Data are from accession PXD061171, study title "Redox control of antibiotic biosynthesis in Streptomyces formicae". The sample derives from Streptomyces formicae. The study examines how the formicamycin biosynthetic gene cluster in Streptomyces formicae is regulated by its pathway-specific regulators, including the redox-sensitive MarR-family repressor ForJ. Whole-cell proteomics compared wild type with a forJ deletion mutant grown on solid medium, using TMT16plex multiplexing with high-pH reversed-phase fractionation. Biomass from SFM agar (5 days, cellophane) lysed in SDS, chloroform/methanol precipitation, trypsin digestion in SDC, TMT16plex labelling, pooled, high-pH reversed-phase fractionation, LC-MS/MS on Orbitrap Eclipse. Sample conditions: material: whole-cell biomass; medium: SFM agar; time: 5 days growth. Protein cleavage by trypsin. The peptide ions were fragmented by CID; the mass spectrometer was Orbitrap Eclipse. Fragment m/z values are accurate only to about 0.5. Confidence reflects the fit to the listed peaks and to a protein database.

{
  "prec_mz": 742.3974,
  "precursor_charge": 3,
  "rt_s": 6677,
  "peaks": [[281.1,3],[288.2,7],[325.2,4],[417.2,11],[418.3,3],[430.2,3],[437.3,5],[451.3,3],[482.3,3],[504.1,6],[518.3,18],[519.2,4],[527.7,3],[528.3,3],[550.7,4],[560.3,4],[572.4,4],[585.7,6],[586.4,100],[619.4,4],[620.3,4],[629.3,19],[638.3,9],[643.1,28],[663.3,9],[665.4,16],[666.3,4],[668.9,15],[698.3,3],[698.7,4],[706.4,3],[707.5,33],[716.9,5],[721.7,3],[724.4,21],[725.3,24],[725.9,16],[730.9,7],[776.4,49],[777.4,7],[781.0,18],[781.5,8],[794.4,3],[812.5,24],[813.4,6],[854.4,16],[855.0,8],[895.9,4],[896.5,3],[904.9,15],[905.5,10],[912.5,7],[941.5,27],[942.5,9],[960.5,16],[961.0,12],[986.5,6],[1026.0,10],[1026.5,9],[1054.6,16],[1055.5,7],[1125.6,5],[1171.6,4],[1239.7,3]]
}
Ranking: {"[+304.2071]-DGGELPLNALEFFTELR": "almost certain, 99%"}
Formula: C95[13C]7H158N22[15N]2O31
Monoisotopic mass: 2224.1700 Da
Mass error: +0.1 ppm
Bond coverage: 12 of 16
Order not shown by the fragments: D1-E4, P6-L7
Ion assignments: 288.2 y2, 417.2 y3, 418.3 y3 isotope, 518.3 y4, 519.2 y4 isotope, 527.7 y8 2+, 550.7 b8 2+, 586.4 b9 2+, 643.1 b10 2+, 663.3 b4, 665.4 y5, 666.3 y5 isotope, 707.5 b11 2+, 725.3 y12 2+, 776.4 b5, 777.4 b5 isotope, 781.0 b12 2+, 794.4 y6-H2O, 812.5 y6, 813.4 y6 isotope, 854.4 b13 2+, 904.9 b14 2+, 941.5 y7, 942.5 y7 isotope, 960.5 b15-H2O 2+, 986.5 b7, 1026.0 b16 2+, 1054.6 y8, 1055.5 y8 isotope, 1125.6 y9, 1171.6 b9, 1239.7 y10